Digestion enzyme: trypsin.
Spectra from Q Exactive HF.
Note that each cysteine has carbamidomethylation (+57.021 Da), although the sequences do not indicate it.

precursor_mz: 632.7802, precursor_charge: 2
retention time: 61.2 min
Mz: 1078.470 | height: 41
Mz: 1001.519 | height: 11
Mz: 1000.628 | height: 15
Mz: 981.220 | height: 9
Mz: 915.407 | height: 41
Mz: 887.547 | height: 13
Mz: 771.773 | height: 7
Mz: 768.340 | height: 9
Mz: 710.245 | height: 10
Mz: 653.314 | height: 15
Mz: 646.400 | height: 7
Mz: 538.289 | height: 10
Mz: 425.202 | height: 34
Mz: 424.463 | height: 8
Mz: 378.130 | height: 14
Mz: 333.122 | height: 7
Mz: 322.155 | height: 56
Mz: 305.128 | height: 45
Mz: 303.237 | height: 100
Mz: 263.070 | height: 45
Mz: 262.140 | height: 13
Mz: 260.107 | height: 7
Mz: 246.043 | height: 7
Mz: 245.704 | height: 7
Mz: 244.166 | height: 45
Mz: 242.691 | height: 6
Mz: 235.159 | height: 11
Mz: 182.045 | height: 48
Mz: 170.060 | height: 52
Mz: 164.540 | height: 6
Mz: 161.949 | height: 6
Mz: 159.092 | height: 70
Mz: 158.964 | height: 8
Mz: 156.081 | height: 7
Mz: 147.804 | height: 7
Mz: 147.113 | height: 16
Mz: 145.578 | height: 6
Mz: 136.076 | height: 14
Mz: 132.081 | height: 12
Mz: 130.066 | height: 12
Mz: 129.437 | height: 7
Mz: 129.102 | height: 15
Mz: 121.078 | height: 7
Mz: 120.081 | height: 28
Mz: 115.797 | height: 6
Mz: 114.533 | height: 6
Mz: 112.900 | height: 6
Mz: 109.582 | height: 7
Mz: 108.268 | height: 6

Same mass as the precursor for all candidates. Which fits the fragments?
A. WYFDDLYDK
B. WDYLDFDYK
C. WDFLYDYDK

Best fit: A
b and y ions matched: 8 for A, 3 for B and 4 for C.

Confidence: 99%
Assignments:
120.081 → immonium F
129.102 → y(1)-H2O
136.076 → immonium Y
147.113 → y(1)
159.092 → immonium W
262.140 → y(2)
322.155 → a(2)
378.130 → int(FDD)
425.202 → y(3)
538.289 → y(4)
653.314 → y(5)
768.340 → y(6)
915.407 → y(7)
1078.470 → y(8)